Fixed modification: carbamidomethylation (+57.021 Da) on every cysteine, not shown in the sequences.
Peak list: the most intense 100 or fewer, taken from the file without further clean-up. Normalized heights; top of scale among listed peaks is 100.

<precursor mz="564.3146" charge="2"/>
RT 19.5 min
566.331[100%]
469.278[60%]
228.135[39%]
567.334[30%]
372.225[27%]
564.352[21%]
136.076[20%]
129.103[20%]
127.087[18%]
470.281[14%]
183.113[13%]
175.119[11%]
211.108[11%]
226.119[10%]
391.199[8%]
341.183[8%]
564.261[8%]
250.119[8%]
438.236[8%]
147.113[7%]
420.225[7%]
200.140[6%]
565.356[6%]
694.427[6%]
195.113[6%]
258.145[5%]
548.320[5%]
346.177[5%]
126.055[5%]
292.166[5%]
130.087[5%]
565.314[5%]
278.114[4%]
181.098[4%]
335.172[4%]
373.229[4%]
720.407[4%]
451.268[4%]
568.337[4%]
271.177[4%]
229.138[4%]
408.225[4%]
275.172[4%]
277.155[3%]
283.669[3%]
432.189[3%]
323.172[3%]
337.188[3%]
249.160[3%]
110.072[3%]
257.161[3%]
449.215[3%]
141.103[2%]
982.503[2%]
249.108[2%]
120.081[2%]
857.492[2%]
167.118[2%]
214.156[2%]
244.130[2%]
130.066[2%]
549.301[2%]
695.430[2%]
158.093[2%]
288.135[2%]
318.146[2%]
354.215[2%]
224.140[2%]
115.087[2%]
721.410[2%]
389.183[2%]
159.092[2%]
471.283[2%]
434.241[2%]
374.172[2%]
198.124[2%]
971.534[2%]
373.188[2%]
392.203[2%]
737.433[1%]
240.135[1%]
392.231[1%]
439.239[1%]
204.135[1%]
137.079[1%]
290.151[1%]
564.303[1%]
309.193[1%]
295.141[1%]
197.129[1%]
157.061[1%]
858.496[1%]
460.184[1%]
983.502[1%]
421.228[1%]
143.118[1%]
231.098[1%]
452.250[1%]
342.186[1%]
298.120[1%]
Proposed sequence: (+43.01)-LNYKPPPQK
Confidence in the match: 0.50
Could also be: LNYK(+43.01)PPPQK (prob. 0.45)
The doubt is over which residue is modified.
Measured neutral mass: 1126.615 Da
Identified fragments (first sequence):
a1	129.103
y1-NH3	130.087
Imm-Y	136.076
Imm-Y iso1	137.079
y1	147.113
int PP-CO	167.118
int PP	195.113
int PQ-CO	198.124
int PQ	226.119
int NY-CO	250.119
y2-H2O	257.161
y2-NH3	258.145
y2	275.172
int NY	278.114
y5(2+)	283.669
int YK	292.166
int PPQ	323.172
y3-H2O	354.215
y3	372.225
y3 iso1	373.229
int PPPQ	420.225
int PPPQ iso1	421.228
y4-H2O	451.268
y4-NH3	452.250
y4	469.278
y4 iso1	470.281
y4 iso2	471.283
y5-NH3	549.301
y5	566.331
y5 iso1	567.334
y5 iso2	568.337
y6	694.427
y6 iso1	695.430
y7	857.492
y7 iso1	858.496
y8	971.534

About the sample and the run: The material is from Homo sapiens. Recorded for this sample: clinical group: histologically normal; time: adult; material: CD4+ T cells; extract: SDS-PAGE gel protein fractionation; method: gel fractionation, LTQ Orbitrap Velos; fraction: 18. The peptides result from digestion with trypsin. Spectra were acquired by HCD fragmentation.